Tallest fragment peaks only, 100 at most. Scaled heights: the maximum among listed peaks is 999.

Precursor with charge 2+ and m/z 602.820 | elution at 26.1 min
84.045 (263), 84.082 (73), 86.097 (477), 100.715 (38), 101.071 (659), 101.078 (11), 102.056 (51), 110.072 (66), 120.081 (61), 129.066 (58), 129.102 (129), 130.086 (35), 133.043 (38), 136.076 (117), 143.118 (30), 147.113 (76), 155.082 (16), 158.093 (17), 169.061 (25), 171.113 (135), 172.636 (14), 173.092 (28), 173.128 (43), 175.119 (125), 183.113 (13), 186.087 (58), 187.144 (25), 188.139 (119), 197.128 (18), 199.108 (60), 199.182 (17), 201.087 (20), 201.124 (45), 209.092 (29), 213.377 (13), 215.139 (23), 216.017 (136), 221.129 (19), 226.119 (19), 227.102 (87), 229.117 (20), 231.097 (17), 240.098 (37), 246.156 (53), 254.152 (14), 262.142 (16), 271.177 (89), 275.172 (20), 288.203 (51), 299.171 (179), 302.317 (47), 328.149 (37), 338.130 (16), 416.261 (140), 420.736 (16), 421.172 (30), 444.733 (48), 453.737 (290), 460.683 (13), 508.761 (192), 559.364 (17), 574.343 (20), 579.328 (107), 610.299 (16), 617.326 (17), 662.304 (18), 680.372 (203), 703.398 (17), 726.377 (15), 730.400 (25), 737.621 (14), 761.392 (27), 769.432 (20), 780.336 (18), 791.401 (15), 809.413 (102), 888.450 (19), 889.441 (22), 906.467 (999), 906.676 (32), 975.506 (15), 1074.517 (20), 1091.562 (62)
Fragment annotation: E-H2O immonium = 84.045, L/I immonium = 86.097, Q immonium = 101.071, E immonium = 102.056, Y immonium = 136.076, a2 = 143.118, y1-NH3 = 158.093, b2 = 171.113, y1 = 175.119, internal-GQ = 186.087, internal-PE-CO = 199.108, internal-PE-H2O = 209.092, internal-QP = 226.119, internal-PE = 227.102, internal-ET = 231.097, y2 = 246.156, a3 = 271.177, b3 = 299.171, internal-PET = 328.149, y4 = 416.261, y8-H2O^2 = 444.733, y8^2 = 453.737, y9-H2O^2 = 508.761, y5 = 579.328, y6 = 680.372, y7-H2O = 791.401, y7 = 809.413, y8-H2O = 888.450, y8-NH3 = 889.441, y8 = 906.467, y10-NH3 = 1074.517
Suggested sequence: IGQPETYGLAR (confident, 99%)
Chemical formula: C53H85N15O17
Theoretical neutral mass: 1203.6248 Da
Cleavages seen: 8 of 10
Neutral mass: 1203.625 Da

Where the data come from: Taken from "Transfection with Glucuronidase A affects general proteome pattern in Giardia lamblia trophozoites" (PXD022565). The sample derives from Giardia duodenalis assemblage B. The digest was prepared with trypsin. Instrument = Q Exactive HF; fragmentation = HCD.